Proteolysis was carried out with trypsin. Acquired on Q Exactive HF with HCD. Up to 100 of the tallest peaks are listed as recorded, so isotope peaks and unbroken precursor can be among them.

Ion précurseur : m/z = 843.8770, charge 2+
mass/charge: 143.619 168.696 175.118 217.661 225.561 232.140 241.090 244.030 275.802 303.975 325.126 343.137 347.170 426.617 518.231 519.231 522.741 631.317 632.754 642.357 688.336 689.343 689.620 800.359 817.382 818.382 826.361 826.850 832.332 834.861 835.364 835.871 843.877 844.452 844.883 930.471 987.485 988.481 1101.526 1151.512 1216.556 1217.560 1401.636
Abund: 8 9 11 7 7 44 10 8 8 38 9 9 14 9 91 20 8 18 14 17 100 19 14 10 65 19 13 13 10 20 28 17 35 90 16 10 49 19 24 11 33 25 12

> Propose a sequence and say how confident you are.
GGGGGGQDNGLEGLGNDGR
Match probability: 99%
Alternatives: none

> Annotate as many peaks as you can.
y1+ = 175.118, y2+ = 232.140, y3+ = 347.170, y5+ = 518.231, y6+ = 631.317, y7+ = 688.336, y8+ = 817.382, y9+ = 930.471, y10+ = 987.485, y11+ = 1101.526, y12+ = 1216.556, y14+ = 1401.636, b6+ = 343.137, y8-NH3+ = 800.359, b6-H2O+ = 325.126, b14-H2O+ = 1151.512, prec-H2O++ = 834.861, prec-NH3++ = 835.364, prec++ = 843.877, y5+ iso1 = 519.231, y7+ iso1 = 689.343, y8+ iso1 = 818.382, prec-NH3++ iso1 = 835.871, y10+ iso1 = 988.481, y12+ iso1 = 1217.560

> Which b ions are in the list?
b6.